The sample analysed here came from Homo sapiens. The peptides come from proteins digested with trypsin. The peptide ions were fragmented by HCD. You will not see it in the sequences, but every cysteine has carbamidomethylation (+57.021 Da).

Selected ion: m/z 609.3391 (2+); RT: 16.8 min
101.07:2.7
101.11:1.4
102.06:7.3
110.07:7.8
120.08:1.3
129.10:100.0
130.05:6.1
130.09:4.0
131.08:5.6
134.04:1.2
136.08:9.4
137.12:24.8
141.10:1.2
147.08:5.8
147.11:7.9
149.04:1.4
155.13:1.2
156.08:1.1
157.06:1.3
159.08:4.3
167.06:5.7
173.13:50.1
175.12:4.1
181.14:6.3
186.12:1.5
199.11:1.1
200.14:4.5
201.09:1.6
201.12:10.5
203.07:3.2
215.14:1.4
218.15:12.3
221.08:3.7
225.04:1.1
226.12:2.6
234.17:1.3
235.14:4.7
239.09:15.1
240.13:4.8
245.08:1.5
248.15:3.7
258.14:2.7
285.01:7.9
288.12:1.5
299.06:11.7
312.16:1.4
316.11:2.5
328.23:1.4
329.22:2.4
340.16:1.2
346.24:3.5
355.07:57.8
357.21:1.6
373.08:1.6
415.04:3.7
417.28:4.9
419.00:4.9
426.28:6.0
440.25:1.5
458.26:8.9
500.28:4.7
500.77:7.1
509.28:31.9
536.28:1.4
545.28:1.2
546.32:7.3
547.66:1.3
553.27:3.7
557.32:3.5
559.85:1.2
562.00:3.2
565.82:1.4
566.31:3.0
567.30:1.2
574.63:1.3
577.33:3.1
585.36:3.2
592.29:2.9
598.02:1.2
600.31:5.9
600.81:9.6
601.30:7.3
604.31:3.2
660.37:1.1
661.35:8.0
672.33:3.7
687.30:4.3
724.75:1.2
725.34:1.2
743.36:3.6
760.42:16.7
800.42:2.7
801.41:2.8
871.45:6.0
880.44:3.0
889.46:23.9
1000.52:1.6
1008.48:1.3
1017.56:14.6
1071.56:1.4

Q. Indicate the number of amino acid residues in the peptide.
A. Peptide length = 11 residues.

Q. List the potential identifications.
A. SIKEVDEAKAK [99%]

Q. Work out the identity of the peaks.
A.
- 147.11: y1+ +K
- 218.15: y2+ +A
- 346.24: y3+ +K
- 417.28: y4+ +A
- 546.32: y5+ +E
- 661.35: y6+ +D
- 760.42: y7+ +V
- 889.46: y8+ +E
- 1017.56: y9+ +K
- 509.28: y9++
- 565.82: y10++ +I
- 201.12: b2+ +SI
- 329.22: b3+ +K
- 458.26: b4+ +E
- 557.32: b5+ +V
- 1000.52: b9+
- 1071.56: b10+ +A
- 536.28: b10++
- 129.10: y1-H2O+
- 130.09: y1-NH3+
- 200.14: y2-H2O+
- 328.23: y3-H2O+
- 871.45: y8-H2O+
- 500.28: y9-H2O++
- 440.25: b4-H2O+
- 173.13: a2+
- 316.11: int DEA
- 357.21: int KEV
- 101.11: imm K
- 102.06: imm E

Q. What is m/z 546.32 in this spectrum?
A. It is y5+ at m/z 546.32: the last 5 residues (EAKAK), charge 1+.

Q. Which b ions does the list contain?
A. b2, b3, b4, b5, b9 and b10.

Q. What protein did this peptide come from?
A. Calpastatin (CAST, P20810), residues 311 to 321.